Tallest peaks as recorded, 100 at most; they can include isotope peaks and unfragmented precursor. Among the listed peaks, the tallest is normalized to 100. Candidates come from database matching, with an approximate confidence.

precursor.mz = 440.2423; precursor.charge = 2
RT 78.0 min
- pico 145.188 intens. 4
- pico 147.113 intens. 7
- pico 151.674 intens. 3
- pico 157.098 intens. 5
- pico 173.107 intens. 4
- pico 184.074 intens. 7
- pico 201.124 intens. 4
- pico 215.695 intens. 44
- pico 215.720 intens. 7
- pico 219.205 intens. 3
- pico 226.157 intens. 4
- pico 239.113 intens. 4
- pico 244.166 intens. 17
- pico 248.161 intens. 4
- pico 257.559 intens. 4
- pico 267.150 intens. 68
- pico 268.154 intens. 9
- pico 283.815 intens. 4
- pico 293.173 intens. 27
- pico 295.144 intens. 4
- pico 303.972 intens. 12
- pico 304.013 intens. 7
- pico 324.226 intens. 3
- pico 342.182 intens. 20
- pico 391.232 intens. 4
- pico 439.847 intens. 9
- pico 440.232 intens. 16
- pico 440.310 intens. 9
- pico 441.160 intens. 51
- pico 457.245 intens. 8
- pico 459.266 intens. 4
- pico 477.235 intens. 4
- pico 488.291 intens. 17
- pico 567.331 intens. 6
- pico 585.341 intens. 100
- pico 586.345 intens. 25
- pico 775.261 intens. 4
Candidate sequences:
#1 FFPPFPK (confidence 99%)
Molecular formula: C48H62N8O8
Theoretical neutral mass: 878.4691 Da
Backbone bonds with an ion: 5 of 6
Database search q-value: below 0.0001
Protein: 2,4-dienoyl-CoA reductase [(3E)-enoyl-CoA-producing], mitochondrial (DECR1, A0A3Q1LNW7)
Organism: Bos taurus
Neutral mass: 878.470 Da
Peak assignments: 585.34 (y5) | 267.15 (a2) | 293.17 (y5^2+) | 586.35 (y5 isotope) | 342.18 (internal-FPP) | 488.29 (y4) | 244.17 (y2) | 268.15 (a2 isotope) | 147.11 (y1) | 391.23 (y3) | 295.14 (b2) | 226.16 (y2-H2O)

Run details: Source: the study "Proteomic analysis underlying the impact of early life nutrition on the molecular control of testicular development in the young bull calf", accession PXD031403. The sample was sourced from Bos taurus. The sample: material: testes parenchyma. Protease for the digest: trypsin. Peptides were fragmented with HCD and the spectra were recorded on Q Exactive.